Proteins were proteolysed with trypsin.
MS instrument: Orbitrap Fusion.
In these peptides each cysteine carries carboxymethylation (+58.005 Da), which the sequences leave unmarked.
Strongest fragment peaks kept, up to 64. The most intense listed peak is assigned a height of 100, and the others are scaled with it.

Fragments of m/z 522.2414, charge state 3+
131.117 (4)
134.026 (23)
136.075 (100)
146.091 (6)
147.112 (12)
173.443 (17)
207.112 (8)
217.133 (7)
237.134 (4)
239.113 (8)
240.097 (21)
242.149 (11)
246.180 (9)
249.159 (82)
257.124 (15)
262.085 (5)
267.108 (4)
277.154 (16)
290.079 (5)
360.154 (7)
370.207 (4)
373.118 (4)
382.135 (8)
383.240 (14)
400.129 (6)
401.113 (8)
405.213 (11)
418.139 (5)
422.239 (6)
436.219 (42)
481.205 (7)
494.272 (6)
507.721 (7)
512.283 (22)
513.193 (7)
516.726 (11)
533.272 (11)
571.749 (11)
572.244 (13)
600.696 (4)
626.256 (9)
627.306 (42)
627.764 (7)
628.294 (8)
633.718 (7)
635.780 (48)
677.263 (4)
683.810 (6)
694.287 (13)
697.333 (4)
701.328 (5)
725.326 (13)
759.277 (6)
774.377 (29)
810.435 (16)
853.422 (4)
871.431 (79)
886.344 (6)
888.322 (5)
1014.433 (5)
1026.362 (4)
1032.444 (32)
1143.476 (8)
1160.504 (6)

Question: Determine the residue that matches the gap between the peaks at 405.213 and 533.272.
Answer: The separation is 128.059, consistent with glutamine (Q) at residue mass 128.059.

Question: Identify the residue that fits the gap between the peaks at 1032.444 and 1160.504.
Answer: A difference of 128.060 is observed; it matches glutamine (Q), residue mass 128.059.

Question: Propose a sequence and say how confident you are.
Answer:
1) YLQQCPFDEHVK: high

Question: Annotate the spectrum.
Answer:
ion	m/z
y1 +K	147.112
y2 +V	246.180
y3 +H	383.240
y4 +E	512.283
y5 +D	627.306
y6 +F	774.377
y7 +P	871.431
y7^2	436.219
y8 +C	1032.444
y8^2	516.726
y9 +Q	1160.504
y11^2 +LQ	701.328
b2 +YL	277.154
b3 +Q	405.213
b4 +Q	533.272
b5 +C	694.287
y4-18	494.272
y7-18	853.422
y8-18	1014.433
y8-18^2	507.721
y9-17	1143.476
y9-18^2	571.749
y9-17^2	572.244
y10-18^2	635.780
b5-17	677.263
a2	249.159
int(HV)	237.134
int(EH-28)	239.113
int(LQ)	242.149
int(QQ)	257.124
int(QC-28)	262.085
int(EH)	267.108
int(QC)	290.079
int(PFD)	360.154
int(LQQ)	370.207
int(DEH)	382.135
int(QQC)	418.139
int(DEHV)	481.205
int(PFDEH)	626.256
int(PFDEHV)	725.326
Imm-Y	136.075